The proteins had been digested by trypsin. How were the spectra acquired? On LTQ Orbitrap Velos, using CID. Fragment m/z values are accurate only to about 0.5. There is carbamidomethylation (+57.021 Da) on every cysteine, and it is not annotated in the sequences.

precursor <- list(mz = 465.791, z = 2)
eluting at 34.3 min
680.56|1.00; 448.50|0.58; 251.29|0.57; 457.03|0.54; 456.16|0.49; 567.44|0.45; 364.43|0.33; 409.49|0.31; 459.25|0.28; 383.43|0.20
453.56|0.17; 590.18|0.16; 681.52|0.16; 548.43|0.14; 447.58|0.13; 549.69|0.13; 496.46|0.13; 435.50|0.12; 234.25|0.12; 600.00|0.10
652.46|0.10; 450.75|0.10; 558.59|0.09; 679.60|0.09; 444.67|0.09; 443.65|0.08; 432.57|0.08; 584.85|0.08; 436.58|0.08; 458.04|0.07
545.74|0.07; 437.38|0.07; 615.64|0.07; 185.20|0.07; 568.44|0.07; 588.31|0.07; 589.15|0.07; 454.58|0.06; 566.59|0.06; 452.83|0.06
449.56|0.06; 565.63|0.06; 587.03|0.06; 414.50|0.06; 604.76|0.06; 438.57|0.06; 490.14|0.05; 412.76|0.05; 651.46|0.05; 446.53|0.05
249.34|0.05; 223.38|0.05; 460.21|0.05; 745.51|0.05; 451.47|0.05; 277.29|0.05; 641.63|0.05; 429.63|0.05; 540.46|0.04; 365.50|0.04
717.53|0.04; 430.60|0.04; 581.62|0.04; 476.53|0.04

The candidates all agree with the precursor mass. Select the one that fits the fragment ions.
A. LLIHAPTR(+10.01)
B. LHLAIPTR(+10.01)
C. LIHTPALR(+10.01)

Select B (LHLAIPTR(+10.01)).

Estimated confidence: 0.99
Explained peaks: 185.20 is y1, 383.43 is y3, 496.46 is y4, 567.44 is y5, 680.56 is y6, 409.49 is y7^2, 251.29 is b2, 364.43 is b3, 435.50 is b4, 548.43 is b5, 234.25 is b2-17, 223.38 is a2, 457.03 is parent-18^2, 365.50 is b3 iso1, 568.44 is y5 iso1, 681.52 is y6 iso1